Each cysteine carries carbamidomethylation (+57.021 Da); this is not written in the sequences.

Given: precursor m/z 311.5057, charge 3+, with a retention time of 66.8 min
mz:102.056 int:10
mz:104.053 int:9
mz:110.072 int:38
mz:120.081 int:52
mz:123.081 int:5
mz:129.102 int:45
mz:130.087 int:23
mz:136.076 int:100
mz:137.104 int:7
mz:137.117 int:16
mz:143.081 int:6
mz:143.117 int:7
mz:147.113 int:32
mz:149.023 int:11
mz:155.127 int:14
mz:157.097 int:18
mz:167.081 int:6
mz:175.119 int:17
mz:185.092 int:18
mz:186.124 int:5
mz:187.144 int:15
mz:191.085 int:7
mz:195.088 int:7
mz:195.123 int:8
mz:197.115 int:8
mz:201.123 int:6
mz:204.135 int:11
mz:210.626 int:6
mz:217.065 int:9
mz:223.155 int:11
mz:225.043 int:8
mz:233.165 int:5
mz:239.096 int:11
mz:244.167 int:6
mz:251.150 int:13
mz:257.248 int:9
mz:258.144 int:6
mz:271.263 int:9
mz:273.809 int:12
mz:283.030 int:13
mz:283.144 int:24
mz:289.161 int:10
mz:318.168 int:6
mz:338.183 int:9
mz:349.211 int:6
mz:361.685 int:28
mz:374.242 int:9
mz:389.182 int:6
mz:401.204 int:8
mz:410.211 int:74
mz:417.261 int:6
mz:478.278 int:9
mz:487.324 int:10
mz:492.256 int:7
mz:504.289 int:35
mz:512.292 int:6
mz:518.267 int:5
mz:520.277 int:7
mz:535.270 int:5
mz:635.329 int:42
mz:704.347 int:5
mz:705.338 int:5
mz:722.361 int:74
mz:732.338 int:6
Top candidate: IPSMSKNR
Est. probability: 0.99
Other candidates: none
Monoisotopic mass: 931.4909 Da
Bond coverage: 7 of 7
Observed mass: 931.495 Da
Order taken from the database: none
Annotation:
- y6, 722.36
- y7(2+), 410.21
- y5, 635.33
- y4, 504.29
- y6(2+), 361.69
- y1, 175.12
- y7(3+), 273.81
- y2, 289.16
- M immonium, 104.05
- y7-H2O(2+), 401.20
- y3, 417.26
- y5(2+), 318.17
- y6-NH3, 705.34
- y6-H2O, 704.35

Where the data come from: In terms of species, the sample is from Homo sapiens. Sample conditions: material: FFPE prostate tissue; extract: whole cell protein extract; method: super-SILAC spike-in, SAX fractionation, Q Exactive. The protease used was trypsin. Fragmentation was done with HCD.